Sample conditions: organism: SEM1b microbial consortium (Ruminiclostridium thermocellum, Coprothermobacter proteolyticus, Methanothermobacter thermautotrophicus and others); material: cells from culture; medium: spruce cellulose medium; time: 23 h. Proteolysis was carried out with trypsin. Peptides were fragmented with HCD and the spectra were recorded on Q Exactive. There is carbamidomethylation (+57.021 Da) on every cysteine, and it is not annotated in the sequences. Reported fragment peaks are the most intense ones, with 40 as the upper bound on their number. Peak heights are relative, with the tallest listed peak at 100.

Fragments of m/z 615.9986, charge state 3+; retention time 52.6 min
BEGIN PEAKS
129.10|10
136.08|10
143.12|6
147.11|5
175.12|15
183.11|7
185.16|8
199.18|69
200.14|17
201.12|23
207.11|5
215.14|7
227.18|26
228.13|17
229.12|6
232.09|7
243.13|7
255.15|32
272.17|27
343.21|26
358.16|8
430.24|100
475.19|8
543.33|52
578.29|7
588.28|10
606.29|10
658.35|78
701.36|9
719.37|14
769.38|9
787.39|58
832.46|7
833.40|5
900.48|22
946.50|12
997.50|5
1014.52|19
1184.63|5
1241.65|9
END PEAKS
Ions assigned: 175.12 (y_1) | 272.17 (y_2) | 343.21 (y_3) | 430.24 (y_4) | 543.33 (y_5) | 658.35 (y_6) | 787.39 (y_7) | 900.48 (y_8) | 1014.52 (y_9) | 1184.63 (y_11) | 1241.65 (y_12) | 227.18 (b_2) | 719.37 (b_8) | 832.46 (b_9) | 946.50 (b_10) | 255.15 (y_2-17) | 207.11 (y_4-17^2) | 769.38 (y_7-18) | 997.50 (y_9-17) | 701.36 (b_8-18) | 199.18 (a_2) | 183.11 (int. IS-18) | 200.14 (int. IN-28) | 201.12 (int. IS) | 215.14 (int. LE-28) | 228.13 (int. IN) | 229.12 (int. DI) | 232.09 (int. SGS) | 243.13 (int. LE) | 358.16 (int. LED)
Top hit: LISGSFGGINLEDISAPR, 0.95
PTMs: none | Formula: C81H132N22O27 | Theoretical neutral mass: 1844.9632 Da | Bonds covered: 13 of 17 | Residues whose order the peaks leave open: S3-F6